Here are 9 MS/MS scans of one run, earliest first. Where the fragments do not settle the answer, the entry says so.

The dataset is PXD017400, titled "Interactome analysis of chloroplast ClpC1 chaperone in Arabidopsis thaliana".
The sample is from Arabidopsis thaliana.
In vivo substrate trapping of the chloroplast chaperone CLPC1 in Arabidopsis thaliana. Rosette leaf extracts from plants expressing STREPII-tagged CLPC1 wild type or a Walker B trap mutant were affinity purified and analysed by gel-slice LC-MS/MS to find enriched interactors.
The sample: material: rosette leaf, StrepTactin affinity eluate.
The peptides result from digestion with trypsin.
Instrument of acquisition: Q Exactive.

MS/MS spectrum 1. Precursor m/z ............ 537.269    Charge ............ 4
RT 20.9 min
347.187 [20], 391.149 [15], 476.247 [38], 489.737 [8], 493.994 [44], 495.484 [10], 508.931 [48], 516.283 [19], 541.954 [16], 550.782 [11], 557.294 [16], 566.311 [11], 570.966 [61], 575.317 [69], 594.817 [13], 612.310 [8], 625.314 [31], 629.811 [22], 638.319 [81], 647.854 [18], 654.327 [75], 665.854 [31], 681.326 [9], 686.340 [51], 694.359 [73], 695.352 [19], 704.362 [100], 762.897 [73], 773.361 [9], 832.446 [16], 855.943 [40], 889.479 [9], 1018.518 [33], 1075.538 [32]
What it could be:
  ANSYSVHGAALGEK[Carbamidomethyl]EVEATR [45%]
  ANSYSVHGAALGE[Carbamidomethyl]KEVEATR [25%]
Explained peaks, assuming the first:
476.247 → y4
575.317 → y5
704.362 → y6
889.479 → y7
1018.518 → y8
1075.538 → y9
594.817 → y10++
665.854 → y12++
694.359 → y13++
762.897 → y14++
508.931 → y14+++
541.954 → y15+++
855.943 → y16++
570.966 → y16+++
625.314 → y17+++
654.327 → y18+++
686.340 → y6-H2O

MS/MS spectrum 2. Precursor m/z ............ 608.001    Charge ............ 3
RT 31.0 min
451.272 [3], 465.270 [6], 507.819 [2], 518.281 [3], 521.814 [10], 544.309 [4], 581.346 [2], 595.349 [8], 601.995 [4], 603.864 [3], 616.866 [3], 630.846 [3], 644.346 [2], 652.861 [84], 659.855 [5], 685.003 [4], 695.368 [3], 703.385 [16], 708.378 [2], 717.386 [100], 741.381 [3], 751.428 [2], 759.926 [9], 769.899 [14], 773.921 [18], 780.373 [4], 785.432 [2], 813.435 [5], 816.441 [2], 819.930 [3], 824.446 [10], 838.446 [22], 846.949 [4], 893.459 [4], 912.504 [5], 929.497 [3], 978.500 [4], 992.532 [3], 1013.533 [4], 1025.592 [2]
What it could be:
  [Carbamidomethyl]-RRPYSVILFDEIEK [40%]
Explained peaks:
518.281 → y4
780.373 → y6
893.459 → y7
717.386 → b5
816.441 → b6
465.270 → b7++
521.814 → b8++
595.349 → b9++
652.861 → b10++
773.921 → b12++
838.446 → b13++
544.309 → y9-H2O++
912.504 → b7-NH3
1025.592 → b8-NH3
644.346 → b10-NH3++
708.378 → b11-H2O++
601.995 → p-H2O+++

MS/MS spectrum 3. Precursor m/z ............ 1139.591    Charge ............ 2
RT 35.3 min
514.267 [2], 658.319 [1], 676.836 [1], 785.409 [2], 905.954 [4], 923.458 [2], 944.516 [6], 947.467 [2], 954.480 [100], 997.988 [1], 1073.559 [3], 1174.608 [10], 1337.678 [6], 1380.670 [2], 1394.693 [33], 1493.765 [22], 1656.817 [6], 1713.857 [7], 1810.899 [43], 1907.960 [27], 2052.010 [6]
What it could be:
  LIGSPPGYVGYTEGGQLTE[Methyl]AVR [65%]
  LIGSPPGYVGYTEGGQLTEAVR[Methyl] [15%]
Explained peaks, assuming the first:
944.516 → y9
1073.559 → y10
1174.608 → y11
1337.678 → y12
1394.693 → y13
1493.765 → y14
1656.817 → y15
1713.857 → y16
1810.899 → y17
905.954 → y17++
1907.960 → y18
954.480 → y18++
997.988 → y19++
2052.010 → y20
514.267 → internal PPGYV

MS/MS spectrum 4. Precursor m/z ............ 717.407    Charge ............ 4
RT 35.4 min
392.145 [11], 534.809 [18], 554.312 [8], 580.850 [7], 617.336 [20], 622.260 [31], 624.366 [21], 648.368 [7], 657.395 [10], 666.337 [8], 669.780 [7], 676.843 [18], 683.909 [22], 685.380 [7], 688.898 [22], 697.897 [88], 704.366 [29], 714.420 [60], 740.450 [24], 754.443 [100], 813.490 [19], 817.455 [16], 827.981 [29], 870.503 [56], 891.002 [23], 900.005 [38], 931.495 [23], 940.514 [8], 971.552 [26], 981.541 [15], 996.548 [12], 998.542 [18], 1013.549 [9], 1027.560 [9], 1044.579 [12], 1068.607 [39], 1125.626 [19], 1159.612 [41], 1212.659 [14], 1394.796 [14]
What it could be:
  VGLKNPNRPIASFIFSGPTGVGKSE[Dehydrated]LAK [20%]
  VGLKNPNRPIASFIFSGPTGVGKS[Dehydrated]ELAK [10%]
Explained peaks, assuming the first:
657.395 → y6
714.420 → y7
813.490 → y8
870.503 → y9
971.552 → y10
1068.607 → y11
534.809 → y11++
1125.626 → y12
1212.659 → y13
580.850 → b11++
624.366 → b12++
1394.796 → b13
697.897 → b13++
754.443 → b14++
827.981 → b15++
900.005 → b17++
1027.560 → b20++
685.380 → b20+++
554.312 → y12-H2O++
688.898 → b13-H2O++
891.002 → b17-H2O++

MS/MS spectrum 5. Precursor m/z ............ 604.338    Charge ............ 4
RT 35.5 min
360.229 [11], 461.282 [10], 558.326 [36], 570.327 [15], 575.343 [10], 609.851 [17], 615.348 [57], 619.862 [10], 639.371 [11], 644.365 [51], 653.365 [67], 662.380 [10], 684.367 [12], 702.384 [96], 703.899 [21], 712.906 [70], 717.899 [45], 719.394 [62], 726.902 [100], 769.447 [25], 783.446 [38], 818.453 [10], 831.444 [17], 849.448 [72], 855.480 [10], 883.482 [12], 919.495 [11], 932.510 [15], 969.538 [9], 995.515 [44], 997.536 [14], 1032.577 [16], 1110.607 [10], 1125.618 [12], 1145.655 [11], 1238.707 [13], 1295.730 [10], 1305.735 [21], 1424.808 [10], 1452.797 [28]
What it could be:
  VGLK[Carboxymethyl]NPNRPIASFIFSGPTGVGK [35%]
Explained peaks:
360.229 → y4
558.326 → y6
615.348 → y7
702.384 → y8
849.448 → y9
570.327 → b5
609.851 → b11++
1305.735 → b12
653.365 → b12++
1452.797 → b13
726.902 → b13++
783.446 → b14++
684.367 → y8-H2O
831.444 → y9-H2O
644.365 → b12-H2O++
717.899 → b13-H2O++
1125.618 → b22-H2O++
1424.808 → a13

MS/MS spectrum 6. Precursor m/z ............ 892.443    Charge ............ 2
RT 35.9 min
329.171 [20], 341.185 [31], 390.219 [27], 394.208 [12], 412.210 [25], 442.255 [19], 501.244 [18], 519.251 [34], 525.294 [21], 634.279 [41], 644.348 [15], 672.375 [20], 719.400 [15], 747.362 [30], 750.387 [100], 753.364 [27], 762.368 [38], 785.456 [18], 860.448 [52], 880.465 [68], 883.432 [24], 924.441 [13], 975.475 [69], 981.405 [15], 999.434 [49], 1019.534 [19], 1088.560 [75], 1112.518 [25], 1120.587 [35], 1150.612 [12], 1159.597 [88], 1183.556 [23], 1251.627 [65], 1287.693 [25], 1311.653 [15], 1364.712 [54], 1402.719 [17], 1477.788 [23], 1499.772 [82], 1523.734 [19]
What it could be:
  FLPDKAIDLIDEAGSR with an aluminium ion in place of three protons (+23.958 Da) (unlocalised) [90%]
Explained peaks:
519.251 → y5
634.279 → y6
747.362 → y7
860.448 → y8
975.475 → y9
1088.560 → y10
1159.597 → y11
1287.693 → y12
644.348 → y12++
1523.734 → y14
762.368 → y14++
924.441 → b8
1150.612 → b10
501.244 → y5-H2O
753.364 → b14-NH3++
883.432 → p-H2O++

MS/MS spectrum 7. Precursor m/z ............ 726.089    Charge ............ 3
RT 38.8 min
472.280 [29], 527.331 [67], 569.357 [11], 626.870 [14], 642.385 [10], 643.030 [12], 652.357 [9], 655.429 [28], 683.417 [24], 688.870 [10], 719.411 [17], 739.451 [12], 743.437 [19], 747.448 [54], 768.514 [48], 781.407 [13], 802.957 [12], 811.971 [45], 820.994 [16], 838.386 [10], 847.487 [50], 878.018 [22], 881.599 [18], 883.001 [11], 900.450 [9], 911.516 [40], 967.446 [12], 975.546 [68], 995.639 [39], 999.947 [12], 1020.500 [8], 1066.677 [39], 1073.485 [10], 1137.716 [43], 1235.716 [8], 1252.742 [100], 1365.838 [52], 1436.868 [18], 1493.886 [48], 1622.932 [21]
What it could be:
  LIGAGAAEGAIDAANILKPALAR [99%]
Explained peaks:
527.331 → y5
655.429 → y6
768.514 → y7
881.599 → y8
995.639 → y9
1066.677 → y10
1137.716 → y11
569.357 → y11++
1252.742 → y12
626.870 → y12++
1365.838 → y13
683.417 → y13++
1436.868 → y14
1493.886 → y15
747.448 → y15++
1622.932 → y16
811.971 → y16++
847.487 → y17++
883.001 → y18++
911.516 → y19++
975.546 → y21++
1235.716 → y12-NH3
802.957 → y16-H2O++

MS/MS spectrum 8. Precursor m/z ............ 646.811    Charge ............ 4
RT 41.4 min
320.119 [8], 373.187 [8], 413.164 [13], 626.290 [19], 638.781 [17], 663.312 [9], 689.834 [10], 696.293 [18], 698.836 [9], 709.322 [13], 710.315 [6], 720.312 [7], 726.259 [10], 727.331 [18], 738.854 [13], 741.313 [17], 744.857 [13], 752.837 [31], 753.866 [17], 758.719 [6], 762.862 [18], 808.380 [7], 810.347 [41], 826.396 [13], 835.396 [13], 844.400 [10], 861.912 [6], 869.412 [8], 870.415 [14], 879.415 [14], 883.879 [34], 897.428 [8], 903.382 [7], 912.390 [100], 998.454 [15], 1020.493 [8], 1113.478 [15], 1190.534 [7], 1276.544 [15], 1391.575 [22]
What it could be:
  SINPDEAVAYGAAVQGAILSGEGNEK + an aluminium ion in place of three protons (+23.958 Da) (site open) [40%]
Explained peaks:
663.312 → y13++
698.836 → y14++
762.862 → y16++
844.400 → y17++
727.331 → b7
826.396 → b8
897.428 → b9
320.119 → y6-H2O++
726.259 → y7-H2O
689.834 → y14-H2O++
753.866 → y16-H2O++
835.396 → y17-H2O++
1020.493 → y21-H2O++
709.322 → b7-H2O
808.380 → b8-H2O
879.415 → b9-H2O
413.164 → internal PDEA

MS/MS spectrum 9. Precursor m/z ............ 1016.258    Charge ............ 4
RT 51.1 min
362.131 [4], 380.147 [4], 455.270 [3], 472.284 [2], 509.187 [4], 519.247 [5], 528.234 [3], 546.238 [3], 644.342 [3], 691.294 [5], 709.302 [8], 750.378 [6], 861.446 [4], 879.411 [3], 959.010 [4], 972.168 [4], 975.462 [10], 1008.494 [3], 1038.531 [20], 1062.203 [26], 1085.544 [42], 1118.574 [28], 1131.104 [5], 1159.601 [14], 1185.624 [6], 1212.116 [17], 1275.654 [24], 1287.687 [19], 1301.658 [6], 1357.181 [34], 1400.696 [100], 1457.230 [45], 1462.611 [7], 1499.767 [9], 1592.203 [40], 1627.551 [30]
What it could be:
  YTDESLVAAAQLSYQYIS[Formyl]DRFLPDKAIDLIDEAGSR [35%]
Explained peaks:
519.247 → y5
975.462 → y9
1159.601 → y11
1287.687 → y12
644.342 → y12++
1499.767 → y14
750.378 → y14++
1275.654 → y22++
1357.181 → y23++
1400.696 → y24++
1457.230 → y25++
1085.544 → y29+++
1118.574 → y30+++
380.147 → b3
509.187 → b4
709.302 → b6
879.411 → b8
362.131 → b3-H2O
691.294 → b6-H2O